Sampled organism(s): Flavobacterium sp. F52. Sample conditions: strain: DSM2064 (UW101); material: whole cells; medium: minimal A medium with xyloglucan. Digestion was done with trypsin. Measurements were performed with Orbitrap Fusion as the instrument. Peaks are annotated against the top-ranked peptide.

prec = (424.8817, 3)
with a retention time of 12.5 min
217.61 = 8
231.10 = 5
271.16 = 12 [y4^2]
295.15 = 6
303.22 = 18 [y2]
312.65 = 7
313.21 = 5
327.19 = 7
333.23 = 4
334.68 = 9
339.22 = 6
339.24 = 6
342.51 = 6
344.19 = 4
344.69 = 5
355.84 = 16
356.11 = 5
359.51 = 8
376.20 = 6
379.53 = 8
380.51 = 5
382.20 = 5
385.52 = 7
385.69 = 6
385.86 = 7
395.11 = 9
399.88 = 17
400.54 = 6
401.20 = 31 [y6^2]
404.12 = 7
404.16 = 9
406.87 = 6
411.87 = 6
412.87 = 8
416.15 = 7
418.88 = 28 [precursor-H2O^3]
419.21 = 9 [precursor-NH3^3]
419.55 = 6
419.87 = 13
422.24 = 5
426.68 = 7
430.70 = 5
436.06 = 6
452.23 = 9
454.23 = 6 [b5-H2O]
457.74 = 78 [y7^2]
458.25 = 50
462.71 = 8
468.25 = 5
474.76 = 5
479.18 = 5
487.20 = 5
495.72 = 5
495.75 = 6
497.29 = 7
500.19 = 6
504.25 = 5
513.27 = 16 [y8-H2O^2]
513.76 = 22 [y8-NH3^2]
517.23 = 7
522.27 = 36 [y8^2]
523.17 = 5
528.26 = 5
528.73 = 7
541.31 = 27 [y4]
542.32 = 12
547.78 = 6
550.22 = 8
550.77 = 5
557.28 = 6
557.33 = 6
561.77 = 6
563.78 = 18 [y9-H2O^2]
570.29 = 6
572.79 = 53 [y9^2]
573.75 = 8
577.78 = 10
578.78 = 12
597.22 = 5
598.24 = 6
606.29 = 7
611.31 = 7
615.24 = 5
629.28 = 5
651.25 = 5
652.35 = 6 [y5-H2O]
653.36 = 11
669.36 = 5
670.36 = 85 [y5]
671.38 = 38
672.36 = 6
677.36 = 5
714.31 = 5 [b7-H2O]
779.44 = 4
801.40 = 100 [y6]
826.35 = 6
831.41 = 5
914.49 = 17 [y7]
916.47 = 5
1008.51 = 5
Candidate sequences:
* GATELMETHKR [0.99]
PTMs: none
Precursor error: -4.7 ppm
Backbone bonds with an ion: 7 of 10
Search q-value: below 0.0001
Residues whose order the peaks leave open: G1-A2, T8-H9, K10-R11